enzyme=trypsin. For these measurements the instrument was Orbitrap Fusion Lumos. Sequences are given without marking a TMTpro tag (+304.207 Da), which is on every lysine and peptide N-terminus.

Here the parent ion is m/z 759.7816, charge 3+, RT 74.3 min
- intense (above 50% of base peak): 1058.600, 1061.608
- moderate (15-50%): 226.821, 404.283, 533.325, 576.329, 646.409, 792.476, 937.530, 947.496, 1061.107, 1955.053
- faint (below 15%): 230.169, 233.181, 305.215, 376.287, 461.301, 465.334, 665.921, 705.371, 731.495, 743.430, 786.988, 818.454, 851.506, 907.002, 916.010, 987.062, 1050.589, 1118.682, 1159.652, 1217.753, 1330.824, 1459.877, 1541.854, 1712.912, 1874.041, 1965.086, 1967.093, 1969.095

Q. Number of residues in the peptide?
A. Length: 15 residues.

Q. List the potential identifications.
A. VGDEIEIIGIRPTQ(+0.98)K [85%]

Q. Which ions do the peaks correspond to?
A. 305.215 whole tag; 376.287 a(1)+; 404.283 b(1)+; 461.301 b(2)+; 576.329 b(3)+; 665.921 y(9)++; 705.371 b(4)+; 786.988 y(11)++; 818.454 b(5)+; 851.506 y(12)++; 937.530 y(14)++; 947.496 b(6)+; 1217.753 y(8)+; 1330.824 y(9)+; 1459.877 y(10)+; 1874.041 y(14)+

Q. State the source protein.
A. Elongation factor Tu (tuf, A0A150WGC6), residues 241 to 255.

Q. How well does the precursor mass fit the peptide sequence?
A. With a calculated m/z of 759.7818, the error comes to -0.3 ppm.

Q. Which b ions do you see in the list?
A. b1, b2, b3, b4, b5 and b6.